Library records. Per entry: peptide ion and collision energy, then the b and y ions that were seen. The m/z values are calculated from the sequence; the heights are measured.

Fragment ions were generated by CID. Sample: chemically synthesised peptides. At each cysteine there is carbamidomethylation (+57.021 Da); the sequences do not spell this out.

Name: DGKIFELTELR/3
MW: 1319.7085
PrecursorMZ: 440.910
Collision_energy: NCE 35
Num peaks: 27
151.0790 1 b3(2+)
173.0557 1 b2
175.1190 7 y1
209.1264 1 y3(2+)
259.6503 32 y4(2+)
281.1552 3 b5(2+)
288.2030 30 y2
301.1506 4 b3
316.1923 29 y5(2+)
345.6765 39 b6(2+)
380.7136 4 y6(2+)
402.2185 69 b7(2+)
414.2347 10 b4
417.2456 49 y3
452.7424 23 b8(2+)
454.2478 4 y7(2+)
517.2637 14 b9(2+)
518.2933 100 y4
561.3031 11 b5
573.8057 2 b10(2+)
603.3481 5 y10(2+)
631.3774 23 y5
690.3457 52 b6
760.4199 1 y6
803.4298 17 b7
904.4775 1 b8
1033.5200 1 b9

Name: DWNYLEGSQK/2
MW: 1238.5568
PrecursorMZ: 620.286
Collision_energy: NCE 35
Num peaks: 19
275.1714 5 y2
302.1135 40 b2
331.1794 1 y6(2+)
362.2034 13 y3
416.1565 24 b3
419.2249 50 y4
469.7325 4 y8(2+)
548.2675 56 y5
562.7722 13 y9(2+)
579.2198 51 b4
661.3515 83 y6
692.3038 27 b5
821.3464 28 b6
824.4149 61 y7
878.3679 9 b7
938.4578 100 y8
965.4000 6 b8
1093.4585 7 b9
1124.5371 1 y9

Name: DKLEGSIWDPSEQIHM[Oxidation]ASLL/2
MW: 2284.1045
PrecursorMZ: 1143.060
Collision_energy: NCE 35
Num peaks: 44
332.2180 1 y3
357.2133 1 b3
403.2551 1 y4
486.2558 4 b4
543.2773 3 b5
550.2905 1 y5
571.2798 1 b10(2+)
621.3134 1 y11(2+)
630.3093 2 b6
678.8268 1 y12(2+)
679.3171 1 b12(2+)
687.3494 10 y6
743.3464 9 b13(2+)
743.3934 9 b7
799.8885 2 b14(2+)
800.4335 4 y7
828.4085 2 y14(2+)
868.4179 5 b15(2+)
871.9246 1 y15(2+)
900.4352 3 y16(2+)
928.4921 3 y8
929.4727 15 b8
941.9356 6 b16(2+)
964.9565 2 y17(2+)
977.4542 18 b17(2+)
1020.9702 11 b18(2+)
1021.4986 9 y18(2+)
1044.4996 100 b9
1057.5347 4 y9
1085.5460 16 y19(2+)
1228.5845 2 b11
1241.6195 83 y11
1356.6464 20 y12
1357.6271 13 b12
1485.6857 3 b13
1542.7257 16 y13
1598.7697 10 b14
1655.8098 3 y14
1735.8286 5 b15
1742.8418 2 y15
1799.8633 7 y16
1882.8640 1 b16
1928.9059 1 y17
1953.9011 1 b17

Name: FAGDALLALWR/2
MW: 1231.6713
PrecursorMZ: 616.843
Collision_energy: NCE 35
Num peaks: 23
175.1190 1 y1
219.1128 12 b2
276.1343 2 b3
361.1983 50 y2
386.2474 8 y6(2+)
391.1612 23 b4
462.1983 20 b5
474.2823 59 y3
479.2794 9 y8(2+)
507.7902 9 y9(2+)
543.3087 16 y10(2+)
545.3195 100 y4
575.2824 60 b6
658.4035 99 y5
688.3665 50 b7
759.4036 35 b8
771.4875 48 y6
842.5247 24 y7
872.4876 42 b9
957.5516 7 y8
1014.5731 51 y9
1058.5669 22 b10
1085.6102 15 y10

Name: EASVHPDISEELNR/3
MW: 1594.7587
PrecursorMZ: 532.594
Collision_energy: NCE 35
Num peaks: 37
175.1190 6 y1
201.0870 1 b2
201.6266 1 y3(2+)
266.1479 5 y4(2+)
288.1190 1 b3
289.1619 35 y2
311.1532 1 b6(2+)
330.6692 15 y5(2+)
368.6667 1 b7(2+)
374.1852 42 y6(2+)
387.1874 1 b4
402.2459 100 y3
425.2087 1 b8(2+)
430.7273 3 y7(2+)
468.7247 2 b9(2+)
488.2407 1 y8(2+)
524.2463 3 b5
533.2460 1 b10(2+)
536.7671 1 y9(2+)
597.7673 3 b11(2+)
605.2966 8 y10(2+)
621.2991 1 b6
654.3093 2 b12(2+)
654.8307 2 y11(2+)
660.3311 44 y5
698.3468 17 y12(2+)
711.3308 1 b13(2+)
733.8654 1 y13(2+)
736.3260 1 b7
747.3632 18 y6
849.4101 1 b8
860.4472 1 y7
936.4421 1 b9
975.4742 1 y8
1065.4847 1 b10
1072.5270 1 y9
1194.5273 1 b11

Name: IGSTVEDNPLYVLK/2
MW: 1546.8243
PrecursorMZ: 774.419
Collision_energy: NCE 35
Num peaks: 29
258.1448 1 b3
260.1969 8 y2
359.1925 14 b4
359.2653 14 y3
458.2609 6 b5
481.2713 1 y8(2+)
522.3286 16 y4
545.7926 1 y9(2+)
587.3035 4 b6
595.3268 7 y10(2+)
635.4127 2 y5
645.8506 3 y11(2+)
689.3666 5 y12(2+)
702.3304 9 b7
717.8774 3 y13(2+)
732.4655 27 y6
816.3734 3 b8
846.5084 26 y7
913.4261 1 b9
961.5353 43 y8
1026.5103 7 b10
1090.5779 100 y9
1189.5735 34 b11
1189.6464 34 y10
1288.6420 13 b12
1290.6940 7 y11
1377.7261 2 y12
1401.7261 6 b13
1434.7474 3 y13

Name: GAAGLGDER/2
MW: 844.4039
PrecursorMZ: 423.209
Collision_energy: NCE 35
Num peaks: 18
129.0659 4 b2
175.1190 3 y1
200.1030 9 b3
257.1244 7 b4
295.1506 2 y5(2+)
304.1616 16 y2
323.6614 2 y6(2+)
359.1799 54 y7(2+)
370.2085 66 b5
394.6985 2 y8(2+)
419.1885 1 y3
427.2299 1 b6
476.2100 100 y4
542.2569 6 b7
589.2940 15 y5
646.3155 30 y6
671.2995 2 b8
717.3526 13 y7

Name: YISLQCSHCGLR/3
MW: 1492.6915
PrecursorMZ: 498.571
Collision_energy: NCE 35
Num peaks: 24
173.1159 1 y3(2+)
175.1190 1 y1
253.1312 1 y4(2+)
277.1547 12 b2
288.2030 1 y2
321.6606 1 y5(2+)
345.2245 1 y3
364.1867 1 b3
365.1767 1 y6(2+)
445.1920 2 y7(2+)
477.2708 2 b4
505.2551 1 y4
509.2213 2 y8(2+)
565.7633 3 y9(2+)
603.7552 1 b10(2+)
605.3293 1 b5
609.2794 100 y10(2+)
642.3140 1 y5
660.2972 1 b11(2+)
665.8214 3 y11(2+)
729.3461 1 y6
765.3600 1 b6
889.3767 1 y7
1017.4353 1 y8

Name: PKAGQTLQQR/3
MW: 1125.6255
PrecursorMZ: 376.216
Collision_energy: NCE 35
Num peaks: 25
149.0997 1 b3(2+)
152.0924 1 y2(2+)
175.1190 14 y1
177.6104 1 b4(2+)
216.1217 4 y3(2+)
226.1550 4 b2
241.6397 3 b5(2+)
272.6637 7 y4(2+)
292.1635 3 b6(2+)
297.1921 3 b3
303.1775 20 y2
323.1876 7 y5(2+)
348.7056 12 b7(2+)
354.2136 8 b4
387.2169 3 y6(2+)
412.7349 9 b8(2+)
431.2361 100 y3
451.2462 8 y8(2+)
482.2722 8 b5
515.2936 9 y9(2+)
544.3202 16 y4
583.3198 5 b6
645.3679 5 y5
696.4039 3 b7
824.4625 1 b8